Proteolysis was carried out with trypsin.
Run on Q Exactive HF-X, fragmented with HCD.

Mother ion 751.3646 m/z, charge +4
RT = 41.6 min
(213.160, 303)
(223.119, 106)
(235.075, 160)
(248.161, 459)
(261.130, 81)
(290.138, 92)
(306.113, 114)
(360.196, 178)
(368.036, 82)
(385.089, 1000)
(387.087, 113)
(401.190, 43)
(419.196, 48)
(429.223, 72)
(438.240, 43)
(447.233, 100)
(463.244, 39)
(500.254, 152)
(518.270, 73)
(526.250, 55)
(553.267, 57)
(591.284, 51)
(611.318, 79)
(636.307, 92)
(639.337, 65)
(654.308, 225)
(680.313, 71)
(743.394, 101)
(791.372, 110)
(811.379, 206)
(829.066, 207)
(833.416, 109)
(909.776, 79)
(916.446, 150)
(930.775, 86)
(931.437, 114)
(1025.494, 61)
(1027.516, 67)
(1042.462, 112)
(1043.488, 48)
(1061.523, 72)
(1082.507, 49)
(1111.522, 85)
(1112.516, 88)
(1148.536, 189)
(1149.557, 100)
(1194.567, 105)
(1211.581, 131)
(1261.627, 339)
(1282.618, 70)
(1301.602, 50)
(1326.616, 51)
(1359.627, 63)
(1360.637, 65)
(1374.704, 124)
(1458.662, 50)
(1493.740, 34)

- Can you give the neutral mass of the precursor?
  Applying (m/z − 1.00728) × 4 yields 3001.429 Da.

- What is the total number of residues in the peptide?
  Residue count: 26.

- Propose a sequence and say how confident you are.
  VIM(+15.99)SAPPKDDTPIYVM(+15.99)GINHHQYDTK
P(correct): 0.99

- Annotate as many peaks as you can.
  213.160: b2; 235.075: internal-M(+15.99)S; 248.161: y2; 261.130: internal-IM(+15.99); 306.113: internal-M(+15.99)SA; 360.196: b3; 419.196: internal-IM(+15.99)SA; 429.223: b4-18; 447.233: b4; 500.254: b5-18; 518.270: b5; 526.250: y4; 553.267: internal-PPKDD; 636.307: y5-18; 654.308: y5; 680.313: y11^2+; 791.372: y6; 811.379: y13^2+; 829.066: y21^3+; 916.446: y15^2+; 930.775: y24^3+; 1042.462: y8; 1194.567: y20^2+; 1359.627: y11; 1360.637: y11 13C; 1458.662: y12

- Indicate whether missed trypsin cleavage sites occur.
  1 in total, after K8.

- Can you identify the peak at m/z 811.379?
  The m/z 811.379 peak is y13^2+, meaning the last 13 residues (YVMGINHHQYDTK), charge 2+.

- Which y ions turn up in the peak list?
  y2, y4, y5, y6, y8, y11, y12, y13, y15, y20, y21 and y24.

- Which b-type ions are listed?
  b2, b3, b4 and b5.